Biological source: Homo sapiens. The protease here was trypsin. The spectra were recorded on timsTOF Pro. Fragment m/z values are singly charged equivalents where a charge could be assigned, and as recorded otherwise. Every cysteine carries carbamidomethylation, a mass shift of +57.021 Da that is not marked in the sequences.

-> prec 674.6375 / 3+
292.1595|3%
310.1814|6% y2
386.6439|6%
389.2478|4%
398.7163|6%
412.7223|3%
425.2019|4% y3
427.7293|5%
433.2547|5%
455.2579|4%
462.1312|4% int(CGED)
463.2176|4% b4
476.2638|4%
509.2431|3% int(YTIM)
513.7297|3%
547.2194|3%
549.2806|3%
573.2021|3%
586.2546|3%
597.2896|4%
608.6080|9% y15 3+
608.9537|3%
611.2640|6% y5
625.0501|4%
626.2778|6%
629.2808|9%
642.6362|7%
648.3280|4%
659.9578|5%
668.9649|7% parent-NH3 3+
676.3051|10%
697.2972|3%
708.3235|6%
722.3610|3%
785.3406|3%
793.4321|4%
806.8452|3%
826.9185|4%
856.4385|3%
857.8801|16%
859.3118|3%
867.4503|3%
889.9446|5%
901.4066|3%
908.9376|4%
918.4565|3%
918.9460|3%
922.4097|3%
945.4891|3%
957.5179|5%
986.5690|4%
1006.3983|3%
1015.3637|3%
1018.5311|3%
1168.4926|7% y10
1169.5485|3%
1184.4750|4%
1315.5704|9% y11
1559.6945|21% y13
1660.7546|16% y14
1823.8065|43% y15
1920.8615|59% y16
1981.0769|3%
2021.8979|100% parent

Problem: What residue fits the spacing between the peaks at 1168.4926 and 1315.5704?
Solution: Here the gap is 147.0778, a match for phenylalanine (F) with its residue mass of 147.0684.

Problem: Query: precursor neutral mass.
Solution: That works out to 2020.891 Da: (m/z − 1.00728) × 3.

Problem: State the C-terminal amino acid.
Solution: Lysine, written K.

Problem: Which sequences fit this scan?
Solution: TPYTIMFGPDKCGEDYK (very high, 99%)